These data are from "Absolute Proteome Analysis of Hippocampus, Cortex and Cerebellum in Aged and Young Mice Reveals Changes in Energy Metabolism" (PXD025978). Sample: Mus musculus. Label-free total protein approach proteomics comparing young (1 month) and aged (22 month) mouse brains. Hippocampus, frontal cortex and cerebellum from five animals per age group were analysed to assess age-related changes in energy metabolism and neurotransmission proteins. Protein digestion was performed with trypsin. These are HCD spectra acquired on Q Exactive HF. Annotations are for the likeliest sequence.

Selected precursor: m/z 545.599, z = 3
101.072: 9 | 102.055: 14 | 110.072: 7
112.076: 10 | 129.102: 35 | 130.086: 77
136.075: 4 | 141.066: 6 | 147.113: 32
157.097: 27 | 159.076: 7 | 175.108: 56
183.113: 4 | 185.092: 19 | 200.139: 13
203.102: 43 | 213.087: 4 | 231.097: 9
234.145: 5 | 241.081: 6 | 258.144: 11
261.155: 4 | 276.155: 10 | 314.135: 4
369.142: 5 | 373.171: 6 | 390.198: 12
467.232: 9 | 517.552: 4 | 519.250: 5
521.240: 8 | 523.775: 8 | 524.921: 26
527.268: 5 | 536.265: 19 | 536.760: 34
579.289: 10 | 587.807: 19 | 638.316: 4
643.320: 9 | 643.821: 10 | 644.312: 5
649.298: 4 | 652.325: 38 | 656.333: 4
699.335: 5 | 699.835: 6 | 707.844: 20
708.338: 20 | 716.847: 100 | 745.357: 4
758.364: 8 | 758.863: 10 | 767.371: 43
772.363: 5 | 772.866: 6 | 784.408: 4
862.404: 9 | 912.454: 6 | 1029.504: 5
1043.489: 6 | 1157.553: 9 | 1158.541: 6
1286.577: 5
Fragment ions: {"imm. Q": 101.072, "imm. E": 102.055, "y1-H2O": 129.102, "y1-NH3": 130.086, "y1": 147.113, "a2": 175.108, "b2-H2O": 185.092, "b2": 203.102, "int(TE-H2O)": 213.087, "int(TE)": 231.097, "y2-H2O": 258.144, "y2": 276.155, "b3-H2O": 314.135, "y3-NH3": 373.171, "y3": 390.198, "y7++": 467.232, "y4": 521.240, "y8++": 523.775, "y9-NH3++": 579.289, "y9++": 587.807, "y10-H2O++": 643.320, "y10-H2O++ M+1": 643.821, "y5": 649.298, "y10++": 652.325, "y11-H2O++": 707.844, "y11-NH3++": 708.338, "y11++": 716.847, "y12-H2O++": 758.364, "y12-NH3++": 758.863, "y12++": 767.371}
Best match: TTEEQLRQQMNEK
Estimated probability: 99%
Molecular formula: C65H111N21O26S
Monoisotopic mass: 1633.7730 Da
Explained intensity: 70%
From protein: Nucleoprotein TPR (Tpr, F6ZDS4)
Taxon: Mus musculus
Order not shown by the fragments: R7-Q8